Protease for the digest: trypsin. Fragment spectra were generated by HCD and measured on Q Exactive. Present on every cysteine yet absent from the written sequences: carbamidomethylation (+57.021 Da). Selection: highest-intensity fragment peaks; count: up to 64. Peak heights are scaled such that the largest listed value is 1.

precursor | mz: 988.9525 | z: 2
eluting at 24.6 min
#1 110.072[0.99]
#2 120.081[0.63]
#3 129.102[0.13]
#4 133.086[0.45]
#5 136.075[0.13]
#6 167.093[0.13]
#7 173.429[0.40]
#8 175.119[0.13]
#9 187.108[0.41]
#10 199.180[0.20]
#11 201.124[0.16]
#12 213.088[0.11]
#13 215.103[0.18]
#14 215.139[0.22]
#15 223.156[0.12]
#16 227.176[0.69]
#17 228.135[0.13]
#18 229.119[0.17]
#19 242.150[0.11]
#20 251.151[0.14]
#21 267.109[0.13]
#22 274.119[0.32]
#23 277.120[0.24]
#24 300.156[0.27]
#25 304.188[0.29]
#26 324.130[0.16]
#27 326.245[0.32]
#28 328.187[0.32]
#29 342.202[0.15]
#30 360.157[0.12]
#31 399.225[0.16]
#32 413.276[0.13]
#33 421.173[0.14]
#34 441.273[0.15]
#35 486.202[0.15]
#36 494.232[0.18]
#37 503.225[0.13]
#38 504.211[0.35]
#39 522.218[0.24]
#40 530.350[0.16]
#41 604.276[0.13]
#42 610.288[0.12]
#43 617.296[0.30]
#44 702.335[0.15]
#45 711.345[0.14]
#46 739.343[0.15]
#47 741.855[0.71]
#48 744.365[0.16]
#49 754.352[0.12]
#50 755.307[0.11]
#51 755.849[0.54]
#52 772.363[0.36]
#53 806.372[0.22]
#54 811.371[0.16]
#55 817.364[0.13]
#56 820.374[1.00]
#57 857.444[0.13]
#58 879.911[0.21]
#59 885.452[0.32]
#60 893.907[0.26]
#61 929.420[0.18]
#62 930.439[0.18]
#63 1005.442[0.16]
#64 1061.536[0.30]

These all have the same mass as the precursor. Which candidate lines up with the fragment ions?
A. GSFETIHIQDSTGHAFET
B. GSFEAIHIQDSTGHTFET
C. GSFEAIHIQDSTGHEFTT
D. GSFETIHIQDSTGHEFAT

GSFETIHIQDSTGHEFAT, labeled D. Matched b and y ion counts: 7 for A, 2 for B, 2 for C and 9 for D.

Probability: 99%
Peak labels:
- imm. H, 110.072
- imm. F, 120.081
- b3-H2O, 274.119
- internal GHE, 324.130
- b4, 421.173
- b5-H2O, 504.211
- b5, 522.218
- y5, 604.276
- b6-H2O, 617.296
- a7, 744.365
- b7-H2O, 754.352
- b14(2+), 755.849
- b7, 772.363
- b15-H2O(2+), 811.371
- b15(2+), 820.374
- b8, 885.452
- b16(2+), 893.907
- b17(2+), 929.420